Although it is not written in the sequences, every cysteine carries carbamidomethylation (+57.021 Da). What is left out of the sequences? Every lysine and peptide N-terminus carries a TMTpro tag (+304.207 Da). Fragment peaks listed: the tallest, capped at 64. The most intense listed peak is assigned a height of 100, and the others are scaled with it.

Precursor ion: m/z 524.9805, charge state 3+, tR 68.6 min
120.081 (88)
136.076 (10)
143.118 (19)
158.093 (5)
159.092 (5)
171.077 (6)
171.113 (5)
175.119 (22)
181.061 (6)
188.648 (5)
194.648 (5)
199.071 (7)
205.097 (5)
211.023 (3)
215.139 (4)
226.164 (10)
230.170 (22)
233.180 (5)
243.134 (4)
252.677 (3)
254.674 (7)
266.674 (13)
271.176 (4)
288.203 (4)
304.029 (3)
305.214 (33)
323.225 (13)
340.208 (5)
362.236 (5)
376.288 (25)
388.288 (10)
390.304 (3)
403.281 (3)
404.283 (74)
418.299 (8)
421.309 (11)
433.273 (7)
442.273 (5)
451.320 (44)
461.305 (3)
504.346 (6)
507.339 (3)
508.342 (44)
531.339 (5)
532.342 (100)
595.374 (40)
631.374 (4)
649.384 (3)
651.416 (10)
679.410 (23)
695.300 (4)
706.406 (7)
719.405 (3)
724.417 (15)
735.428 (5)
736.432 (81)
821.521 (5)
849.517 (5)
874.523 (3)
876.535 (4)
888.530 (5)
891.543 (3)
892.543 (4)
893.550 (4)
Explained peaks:
  120.081 imm F
  143.118 internal-GI-CO
  171.113 internal-GI
  205.097 internal-FG
  215.139 internal-IE-CO
  226.164 y(1)++
  243.134 internal-IE
  254.674 y(2)++
  305.214 whole tag
  376.288 a(1)
  404.283 b(1)
  451.320 y(1)
  504.346 a(2)
  508.342 y(2)
  532.342 b(2)
  595.374 y(3)
  651.416 a(3)
  679.410 b(3)
  706.406 y(4)-H2O
  719.405 b(4)-NH3
  724.417 y(4)
  736.432 b(4)
  821.521 a(5)
  849.517 b(5)
Peptide call: VQFGIESGK 0.99
PTMs: only the fixed ones; Error: +1.8 ppm; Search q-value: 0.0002; Taxon: Rattus norvegicus; Observed mass: 1571.920 Da; Residues the ladder does not order: none

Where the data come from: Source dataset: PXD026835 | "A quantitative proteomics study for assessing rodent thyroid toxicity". The sample comes from Rattus norvegicus. Digest: trypsin. Precursors were fragmented using HCD; instrument: Q Exactive HF.